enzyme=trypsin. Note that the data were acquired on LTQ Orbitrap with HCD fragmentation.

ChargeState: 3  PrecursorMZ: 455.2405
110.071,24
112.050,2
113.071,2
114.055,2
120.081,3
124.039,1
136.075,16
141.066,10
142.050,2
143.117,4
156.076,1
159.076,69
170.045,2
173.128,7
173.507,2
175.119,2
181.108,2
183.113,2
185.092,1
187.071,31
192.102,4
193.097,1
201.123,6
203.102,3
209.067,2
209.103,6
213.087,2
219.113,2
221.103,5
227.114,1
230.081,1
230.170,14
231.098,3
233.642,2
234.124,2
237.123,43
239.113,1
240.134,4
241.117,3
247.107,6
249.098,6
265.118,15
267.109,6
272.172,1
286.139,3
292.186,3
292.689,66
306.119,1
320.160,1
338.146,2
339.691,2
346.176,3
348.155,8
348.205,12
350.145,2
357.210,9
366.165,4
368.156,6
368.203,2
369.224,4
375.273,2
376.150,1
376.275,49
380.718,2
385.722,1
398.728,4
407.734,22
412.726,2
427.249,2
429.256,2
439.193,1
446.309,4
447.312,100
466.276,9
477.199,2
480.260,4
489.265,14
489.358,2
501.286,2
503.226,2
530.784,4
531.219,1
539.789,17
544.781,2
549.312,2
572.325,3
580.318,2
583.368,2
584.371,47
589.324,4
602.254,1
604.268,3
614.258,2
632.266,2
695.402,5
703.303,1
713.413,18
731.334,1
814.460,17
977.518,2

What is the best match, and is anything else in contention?
1. DAVTYTEHAK(tmt) (prob. 0.99)

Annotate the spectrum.
110.07	H immonium
136.08	Y immonium
159.08	a2
173.13	internal VT-CO
181.11	internal HA-CO
183.11	internal VT-H2O
187.07	b2
201.12	internal VT
203.10	internal TE-CO
209.10	internal HA
213.09	internal TE-H2O
230.17	cleaved tag
231.10	internal TE
237.12	internal TY-CO
239.11	internal EH-CO
247.11	internal TY-H2O
249.10	internal EH-H2O
265.12	internal TY
267.11	internal EH
286.14	b3
292.69	y3++
338.15	internal EHA
348.16	internal TYT-H2O
348.21	y4-H2O++
350.15	internal TEH-H2O
357.21	y4++
366.17	internal TYT
368.16	internal TEH
376.28	y1
398.73	y5-H2O++
407.73	y5++
439.19	internal TEHA
447.31	y2
480.26	y6-H2O++
489.27	y6++
530.78	y7-H2O++
531.22	internal YTEH
539.79	y7++
580.32	y8-H2O++
584.37	y3
589.32	y8++
695.40	y4-H2O
713.41	y4
814.46	y5
977.52	y6

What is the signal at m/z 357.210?
For m/z 357.210, the assignment is y4++: the last 4 residues (EHAK), charge 2+.

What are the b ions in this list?
b2 and b3.

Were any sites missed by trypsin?
Zero missed sites.